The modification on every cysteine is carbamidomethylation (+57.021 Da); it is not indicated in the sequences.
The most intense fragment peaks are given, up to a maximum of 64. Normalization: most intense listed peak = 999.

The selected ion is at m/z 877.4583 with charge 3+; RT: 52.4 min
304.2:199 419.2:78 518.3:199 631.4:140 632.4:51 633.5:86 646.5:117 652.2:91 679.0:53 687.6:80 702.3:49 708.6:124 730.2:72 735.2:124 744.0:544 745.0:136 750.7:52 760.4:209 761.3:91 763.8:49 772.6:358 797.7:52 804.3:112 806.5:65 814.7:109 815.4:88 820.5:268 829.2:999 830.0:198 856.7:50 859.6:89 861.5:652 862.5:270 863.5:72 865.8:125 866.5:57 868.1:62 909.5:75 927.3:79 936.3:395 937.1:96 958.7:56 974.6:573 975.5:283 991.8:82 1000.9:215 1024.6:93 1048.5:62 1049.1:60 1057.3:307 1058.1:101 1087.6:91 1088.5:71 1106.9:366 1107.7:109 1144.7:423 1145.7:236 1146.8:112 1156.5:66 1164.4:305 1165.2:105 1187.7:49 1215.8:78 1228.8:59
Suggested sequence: LKGPHISAGYYNNAGLLTELVDER
Probability correct: 0.99
Modified residues: none | Error: +1.2 ppm | Taxon: Trypanosoma brucei | Neutral mass: 2629.353 Da | Stretches of unproven order: L1-I6, S7-Y10, L17-T18
Fragment ions:
m/z 304.2: y2
m/z 419.2: y3
m/z 518.3: y4
m/z 631.4: y5
m/z 632.4: y5 M+1
m/z 646.5: b6
m/z 708.6: b13 2+
m/z 744.0: b14 2+
m/z 760.4: y6
m/z 761.3: y6 M+1
m/z 772.6: b15 2+
m/z 804.3: y14 2+
m/z 829.2: b16 2+
m/z 861.5: y7 or b9
m/z 936.3: b18 2+
m/z 974.6: y8
m/z 975.5: y8 M+1
m/z 1000.9: b19 2+
m/z 1024.6: b10
m/z 1057.3: b20 2+
m/z 1087.6: y9
m/z 1088.5: y9 M+1
m/z 1106.9: b21 2+
m/z 1144.7: y10
m/z 1145.7: y10 M+1
m/z 1164.4: b22 2+
m/z 1187.7: b11
m/z 1215.8: y11
m/z 1228.8: b23 2+

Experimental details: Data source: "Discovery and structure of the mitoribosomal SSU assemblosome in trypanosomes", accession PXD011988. Organism(s): Trypanosoma brucei brucei TREU927. Protein digestion was performed with trypsin. The measurements were made on LTQ Orbitrap Elite. Fragments were measured at unit resolution, so match them within 0.5 m/z.